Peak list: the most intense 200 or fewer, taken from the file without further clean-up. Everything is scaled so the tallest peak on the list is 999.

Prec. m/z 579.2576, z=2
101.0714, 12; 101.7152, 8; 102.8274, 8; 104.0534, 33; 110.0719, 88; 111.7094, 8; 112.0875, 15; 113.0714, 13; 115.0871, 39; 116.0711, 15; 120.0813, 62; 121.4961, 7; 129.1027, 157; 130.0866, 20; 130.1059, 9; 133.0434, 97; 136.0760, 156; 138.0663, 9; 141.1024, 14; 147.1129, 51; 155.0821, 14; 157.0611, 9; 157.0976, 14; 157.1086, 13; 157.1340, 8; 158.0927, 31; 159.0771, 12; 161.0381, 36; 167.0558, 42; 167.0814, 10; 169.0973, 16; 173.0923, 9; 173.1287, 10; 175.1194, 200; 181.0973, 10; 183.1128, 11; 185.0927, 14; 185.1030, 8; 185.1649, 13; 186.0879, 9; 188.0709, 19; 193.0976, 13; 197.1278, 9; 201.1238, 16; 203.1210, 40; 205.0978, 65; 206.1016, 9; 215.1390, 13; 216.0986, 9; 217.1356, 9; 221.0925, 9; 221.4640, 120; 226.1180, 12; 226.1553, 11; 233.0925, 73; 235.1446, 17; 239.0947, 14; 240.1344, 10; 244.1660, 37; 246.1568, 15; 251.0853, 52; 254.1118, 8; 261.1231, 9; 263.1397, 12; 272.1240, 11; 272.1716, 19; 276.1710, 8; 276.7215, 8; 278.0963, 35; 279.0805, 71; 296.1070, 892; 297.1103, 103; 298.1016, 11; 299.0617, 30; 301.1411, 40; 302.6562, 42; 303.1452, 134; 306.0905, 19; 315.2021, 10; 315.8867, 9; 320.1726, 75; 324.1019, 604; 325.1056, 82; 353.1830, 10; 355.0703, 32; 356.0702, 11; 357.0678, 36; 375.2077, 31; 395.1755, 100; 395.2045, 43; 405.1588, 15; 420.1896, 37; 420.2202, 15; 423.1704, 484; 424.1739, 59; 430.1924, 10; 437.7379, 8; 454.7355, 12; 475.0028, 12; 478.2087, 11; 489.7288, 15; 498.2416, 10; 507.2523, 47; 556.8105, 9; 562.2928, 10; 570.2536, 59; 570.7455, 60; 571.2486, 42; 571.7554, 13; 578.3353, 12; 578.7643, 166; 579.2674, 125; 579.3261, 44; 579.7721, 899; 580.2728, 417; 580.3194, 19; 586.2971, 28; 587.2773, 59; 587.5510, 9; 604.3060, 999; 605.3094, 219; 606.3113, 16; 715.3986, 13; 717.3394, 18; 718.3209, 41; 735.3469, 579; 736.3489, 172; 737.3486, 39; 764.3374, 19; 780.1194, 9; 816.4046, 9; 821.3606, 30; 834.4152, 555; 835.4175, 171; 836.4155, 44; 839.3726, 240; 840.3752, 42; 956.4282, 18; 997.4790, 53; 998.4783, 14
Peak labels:
104.0534	imm. M
112.0875	imm. R-NH3
133.0434	a1
136.0760	imm. Y
157.0976	internal-PS-CO
157.1086	y1-H2O
158.0927	y1-NH3
159.0771	internal-SA
167.0814	internal-PS-H2O
175.1194	y1
185.0927	internal-PS
235.1446	internal-YV-CO
246.1568	y2
254.1118	internal-PSS-H2O
263.1397	internal-YV
272.1240	internal-PSS
296.1070	a2
297.1103	a2 isotope
302.6562	y6(2+)
306.0905	b2-H2O
324.1019	b2
325.1056	b2 isotope
395.1755	a3
405.1588	b3-H2O
420.2202	y4
423.1704	b3
424.1739	b3 isotope
430.1924	internal-PSSSA
507.2523	y5
570.2536	precursor-H2O(2+)
570.7455	precursor-NH3(2+)
571.2486	precursor-NH3(2+) isotope
571.7554	precursor-NH3(2+) 2nd isotope
586.2971	y6-H2O
587.2773	y6-NH3
604.3060	y6
605.3094	y6 isotope
606.3113	y6 2nd isotope
717.3394	y7-H2O
718.3209	y7-NH3
735.3469	y7
736.3489	y7 isotope
737.3486	y7 2nd isotope
816.4046	y8-H2O
834.4152	y8
835.4175	y8 isotope
836.4155	y8 2nd isotope
997.4790	y9
998.4783	y9 isotope
Proposed peptides:
* C[Carbamidomethyl]YVMPSSSAR	99%
Modifications: carbamidomethylation on C1 | Chemical formula: C47H76N14O16S2 | Backbone bonds with an ion: 8 of 9 | Taxon: Homo sapiens | Neutral mass: 1156.501 Da

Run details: The analysed material came from Homo sapiens. Sample details: material: bladder tissue; method: LC-MS/MS, Q Exactive HF. Fragmentation | HCD.